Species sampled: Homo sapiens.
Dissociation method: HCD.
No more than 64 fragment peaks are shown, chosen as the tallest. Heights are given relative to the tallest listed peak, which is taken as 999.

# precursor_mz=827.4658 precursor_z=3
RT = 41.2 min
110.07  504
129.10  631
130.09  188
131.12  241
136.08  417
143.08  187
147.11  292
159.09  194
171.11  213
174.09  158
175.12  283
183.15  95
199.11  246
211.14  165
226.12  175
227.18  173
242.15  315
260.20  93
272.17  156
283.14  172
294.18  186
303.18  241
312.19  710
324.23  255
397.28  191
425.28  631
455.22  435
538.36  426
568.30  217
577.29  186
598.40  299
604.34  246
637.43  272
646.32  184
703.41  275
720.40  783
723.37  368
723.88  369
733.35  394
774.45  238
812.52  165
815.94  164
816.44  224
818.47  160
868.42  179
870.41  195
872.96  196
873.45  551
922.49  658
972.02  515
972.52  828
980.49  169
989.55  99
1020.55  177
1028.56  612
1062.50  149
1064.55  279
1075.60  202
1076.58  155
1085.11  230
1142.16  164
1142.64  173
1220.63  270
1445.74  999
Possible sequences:
* TPLLLVVNGKPQGSSSQAVATVASR: 99%
Modifications: none
Elemental formula: C107H186N32O35
Calculated mass: 2479.3758 Da
Precursor mass error: -0.1 ppm
Bond coverage: 15 of 24
Protein: Tetratricopeptide repeat protein 5 (TTC5, Q8N0Z6)
Measured neutral mass: 2479.376 Da
Ion assignments: 175.12 (y1) | 604.34 (y6) | 703.41 (y7) | 774.45 (y8) | 989.55 (y10) | 1076.58 (y11) | 1220.63 (y13) | 1445.74 (y15) | 723.37 (y15²⁺) | 815.94 (y17²⁺) | 872.96 (y18²⁺) | 922.49 (y19²⁺) | 972.02 (y20²⁺) | 1028.56 (y21²⁺) | 1085.11 (y22²⁺) | 199.11 (b2) | 312.19 (b3) | 425.28 (b4) | 538.36 (b5) | 637.43 (b6) | 972.52 (y10-NH3) | 294.18 (b3-H2O) | 171.11 (a2) | 397.28 (a4) | 183.15 (int(PL-CO)) | 211.14 (int(PL)) | 226.12 (int(PQ)) | 227.18 (int(LL)) | 242.15 (int(AVA)) | 283.14 (int(PQG)) | 324.23 (int(PLL)) | 723.88 (y15²⁺ iso1) | 816.44 (y17²⁺ iso1)